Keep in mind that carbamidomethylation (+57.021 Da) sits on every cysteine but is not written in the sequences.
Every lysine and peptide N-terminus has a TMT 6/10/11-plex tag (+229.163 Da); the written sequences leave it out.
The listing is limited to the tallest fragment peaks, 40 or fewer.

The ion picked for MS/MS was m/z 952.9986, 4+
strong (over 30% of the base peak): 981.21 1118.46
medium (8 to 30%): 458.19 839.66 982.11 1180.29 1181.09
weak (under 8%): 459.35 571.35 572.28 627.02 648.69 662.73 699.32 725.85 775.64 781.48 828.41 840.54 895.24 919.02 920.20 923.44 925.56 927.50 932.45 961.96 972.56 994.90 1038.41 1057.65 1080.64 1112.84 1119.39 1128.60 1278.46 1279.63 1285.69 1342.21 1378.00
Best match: ARDPAPCPASAPEQPSVPTSLPLIAEVEQLPEGR
Confidence: fairly confident
Precursor mass error: -0.4 ppm
Matched intensity: 32%
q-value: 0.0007
Protein match: Sorting nexin-19 (SNX19, Q92543)
Location: 271-304
Protein's organism: Homo sapiens
Observed mass: 3807.965 Da
Stretches of unproven order: A1-S10, A11-Q14, P15-V17, P18-L21, P22-E26, P31-R34
Explained peaks: [(458.19, "y4"), (459.35, "y4 M+1"), (571.35, "y5"), (627.02, "b10++"), (699.32, "y6"), (725.85, "y13++"), (828.41, "y7"), (839.66, "b14++"), (927.50, "y8"), (981.21, "b17++"), (1180.29, "b21++")]

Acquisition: Organism: Homo sapiens. Sample conditions: fraction: 18. The peptides result from digestion with trypsin. Peptides were fragmented with CID and the spectra were recorded on Orbitrap Fusion Lumos. Low-resolution MS/MS; allow 0.5 m/z on fragment masses.